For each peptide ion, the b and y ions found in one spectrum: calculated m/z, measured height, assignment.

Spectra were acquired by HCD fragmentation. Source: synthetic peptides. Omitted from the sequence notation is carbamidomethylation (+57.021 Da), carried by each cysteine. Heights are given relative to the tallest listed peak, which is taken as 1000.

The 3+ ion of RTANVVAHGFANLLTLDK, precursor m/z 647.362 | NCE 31
147.113 / 510 "y1",
165.100 / 78 "b3^2",
262.140 / 322 "y2",
356.709 / 43 "b7^2",
375.224 / 142 "y3",
425.238 / 343 "b8^2",
443.236 / 125 "b4",
453.749 / 498 "b9^2",
476.271 / 232 "y4",
527.283 / 265 "b10^2",
542.305 / 395 "b5",
562.802 / 269 "b11^2",
589.356 / 103 "y5",
614.838 / 538 "y11^2",
619.823 / 806 "b12^2",
641.373 / 737 "b6",
650.356 / 123 "y12^2",
676.365 / 743 "b13^2",
699.891 / 49 "y13^2",
702.440 / 51 "y6",
712.410 / 1000 "b7",
732.907 / 281 "b14^2",
783.431 / 194 "b15^2",
816.483 / 129 "y7",
849.469 / 155 "b8",
887.520 / 208 "y8",
897.487 / 275 "b17^2",
906.490 / 112 "b9",
1034.588 / 172 "y9",
1053.559 / 47 "b10",
1091.609 / 516 "y10",
1124.596 / 45 "b11",
1228.668 / 93 "y11",
1299.706 / 65 "y12"

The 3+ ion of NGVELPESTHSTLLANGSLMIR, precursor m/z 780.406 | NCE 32
172.072 / 462 "b2",
175.119 / 109 "y1",
271.140 / 532 "b3",
288.203 / 21 "y2",
400.183 / 193 "b4",
419.243 / 46 "y3",
513.267 / 17 "b5",
532.328 / 31 "y4",
619.360 / 38 "y5",
676.381 / 152 "y6",
706.888 / 91 "y13^2",
757.411 / 35 "y14^2",
790.424 / 205 "y7",
800.927 / 67 "y15^2",
861.461 / 370 "y8",
865.449 / 50 "y16^2",
913.975 / 1000 "y17^2",
970.517 / 188 "y18^2",
974.545 / 282 "y9",
1035.038 / 199 "y19^2",
1087.629 / 133 "y10",
1188.677 / 183 "y11",
1275.709 / 325 "y12",
1412.768 / 96 "y13",
1513.816 / 36 "y14",
1600.848 / 35 "y15",
1826.943 / 20 "y17"

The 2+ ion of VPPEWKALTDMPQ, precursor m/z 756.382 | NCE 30
147.076 / 111 "y1",
197.128 / 152 "b2",
244.129 / 1000 "y2",
294.181 / 5 "b3",
375.170 / 57 "y3",
423.224 / 14 "b4",
569.301 / 11 "b10^2",
591.244 / 6 "y5",
609.303 / 24 "b5",
634.821 / 12 "b11^2",
658.321 / 15 "y11^2",
683.347 / 5 "b12^2",
704.328 / 4 "y6",
706.848 / 197 "y12^2",
737.398 / 8 "b6",
808.435 / 15 "b7",
903.460 / 9 "y8",
921.519 / 19 "b8",
1022.567 / 9 "b9",
1089.540 / 13 "y9",
1137.594 / 22 "b10",
1218.582 / 6 "y10",
1268.634 / 86 "b11",
1315.635 / 110 "y11"

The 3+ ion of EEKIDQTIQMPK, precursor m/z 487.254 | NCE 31
147.113 / 160 "y1",
244.166 / 1000 "y2",
252.136 / 18 "y4^2",
259.092 / 13 "b2",
308.153 / 12 "b5^2",
308.678 / 47 "y5^2",
359.202 / 11 "y6^2",
375.206 / 293 "y3",
387.187 / 24 "b3",
423.231 / 12 "y7^2",
503.265 / 542 "y4",
601.334 / 70 "y10^2",
615.298 / 68 "b5",
616.349 / 436 "y5",
665.855 / 18 "y11^2",
717.396 / 249 "y6",
743.357 / 29 "b6",
960.482 / 19 "y8"

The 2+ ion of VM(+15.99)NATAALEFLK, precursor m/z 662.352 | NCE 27
147.113 / 52 "y1",
247.111 / 367 "b2",
260.197 / 52 "y2",
361.154 / 167 "b3",
407.265 / 81 "y3",
432.191 / 168 "b4",
533.239 / 28 "b5",
536.308 / 84 "y4",
612.818 / 195 "y11^2",
649.392 / 93 "y5",
675.313 / 15 "b7",
720.429 / 174 "y6",
788.397 / 11 "b8",
791.466 / 273 "y7",
892.514 / 566 "y8",
917.440 / 23 "b9",
963.551 / 213 "y9",
1064.508 / 11 "b10",
1077.594 / 1000 "y10",
1224.629 / 25 "y11"

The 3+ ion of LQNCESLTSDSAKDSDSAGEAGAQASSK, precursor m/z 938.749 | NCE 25
147.113 / 22 "y1",
234.145 / 50 "y2",
242.150 / 756 "b2",
321.177 / 114 "y3",
356.193 / 145 "b3",
392.214 / 115 "y4",
516.224 / 53 "b4",
520.273 / 71 "y5",
591.310 / 49 "y6",
645.266 / 68 "b5",
648.331 / 223 "y7",
719.368 / 254 "y8",
732.298 / 28 "b6",
754.845 / 91 "y16^2",
775.344 / 33 "b14^2",
790.363 / 58 "y17^2",
833.879 / 117 "y18^2",
845.382 / 30 "b7",
848.411 / 74 "y9",
876.373 / 69 "b16^2",
891.393 / 83 "y19^2",
905.432 / 406 "y10",
934.909 / 277 "y20^2",
946.430 / 39 "b8",
955.408 / 27 "b18^2",
976.469 / 138 "y11",
985.433 / 439 "y21^2",
1033.462 / 30 "b9",
1041.975 / 194 "y22^2",
1048.440 / 21 "b20^2",
1063.501 / 234 "y12",
1083.958 / 17 "b21^2",
1085.491 / 451 "y23^2",
1148.489 / 33 "b10",
1150.012 / 240 "y24^2",
1178.528 / 79 "y13",
1230.027 / 271 "y25^2",
1235.521 / 31 "b11",
1247.535 / 21 "b25^2",
1265.560 / 119 "y14",
1287.049 / 1000 "y26^2",
1334.567 / 18 "b27^2",
1351.078 / 14 "y27^2",
1380.587 / 104 "y15",
1508.682 / 46 "y16",
1579.719 / 15 "y17",
1666.751 / 38 "y18"

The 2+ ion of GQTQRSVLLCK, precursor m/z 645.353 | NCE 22
147.113 / 327 "y1",
186.087 / 38 "b2",
307.143 / 917 "y2",
420.228 / 330 "y3",
492.285 / 101 "b9^2",
533.312 / 154 "y4",
552.813 / 67 "y9^2",
571.295 / 33 "b5",
572.301 / 87 "b10^2",
757.395 / 244 "b7",
870.479 / 460 "b8",
983.563 / 1000 "b9",
1104.619 / 44 "y9",
1143.594 / 287 "b10"

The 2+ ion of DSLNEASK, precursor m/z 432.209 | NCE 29
147.113 / 190 "y1",
203.066 / 279 "b2",
234.145 / 239 "y2",
305.182 / 238 "y3",
331.179 / 55 "y6^2",
374.695 / 27 "y7^2",
434.225 / 210 "y4",
548.267 / 1000 "y5",
559.236 / 50 "b5",
661.352 / 694 "y6",
748.384 / 60 "y7"

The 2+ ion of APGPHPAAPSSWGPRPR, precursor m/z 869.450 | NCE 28
175.119 / 26 "y1",
272.172 / 86 "y2",
442.225 / 52 "b10^2",
460.230 / 226 "b5",
557.283 / 21 "b6",
582.347 / 23 "y5",
628.320 / 37 "b7",
639.839 / 141 "y12^2",
699.357 / 107 "b8",
708.368 / 19 "y13^2",
756.895 / 261 "y14^2",
768.426 / 24 "y6",
782.394 / 45 "b16^2",
785.405 / 1000 "y15^2",
833.932 / 247 "y16^2",
1039.543 / 95 "y9",
1110.580 / 41 "y10",
1278.670 / 175 "y12"

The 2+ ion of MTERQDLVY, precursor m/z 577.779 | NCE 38
182.081 / 213 "y1",
233.095 / 23 "b2",
281.150 / 37 "y2",
381.166 / 55 "b6^2",
518.239 / 38 "b4",
646.298 / 16 "b5",
761.325 / 1000 "b6",
874.409 / 426 "b7",
922.463 / 16 "y7",
973.477 / 89 "b8",
1023.511 / 29 "y8"

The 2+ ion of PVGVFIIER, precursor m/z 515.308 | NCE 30
175.119 / 77 "y1",
197.128 / 288 "b2",
254.150 / 187 "b3",
304.162 / 22 "y2",
353.218 / 103 "b4",
417.246 / 71 "y3",
417.248 / 71 "y7^2",
500.287 / 26 "b5",
530.330 / 94 "y4",
613.371 / 16 "b6",
677.398 / 374 "y5",
776.466 / 72 "y6",
833.488 / 1000 "y7",
932.556 / 249 "y8"

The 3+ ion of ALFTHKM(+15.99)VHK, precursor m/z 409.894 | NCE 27
147.113 / 185 "y1",
185.128 / 135 "b2",
398.218 / 221 "y6^2",
448.742 / 144 "y7^2",
522.276 / 1000 "y8^2",
578.818 / 186 "y9^2"

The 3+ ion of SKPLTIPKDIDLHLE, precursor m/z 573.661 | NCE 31
148.060 / 54 "y1",
157.097 / 12 "b3^2",
216.134 / 605 "b2",
261.145 / 162 "y2",
398.203 / 212 "y3",
426.271 / 75 "b4",
490.792 / 7 "b9^2",
491.764 / 20 "y8^2",
511.287 / 262 "y4",
527.319 / 25 "b5",
540.290 / 345 "y9^2",
596.832 / 48 "y10^2",
604.848 / 25 "b11^2",
626.314 / 82 "y5",
640.403 / 43 "b6",
647.356 / 119 "y11^2",
661.390 / 28 "b12^2",
703.898 / 92 "y12^2",
729.919 / 25 "b13^2",
739.398 / 63 "y6",
752.424 / 1000 "y13^2",
854.425 / 119 "y7",
982.520 / 43 "y8",
1079.573 / 593 "y9",
1192.657 / 42 "y10",
1293.705 / 63 "y11",
1406.789 / 8 "y12"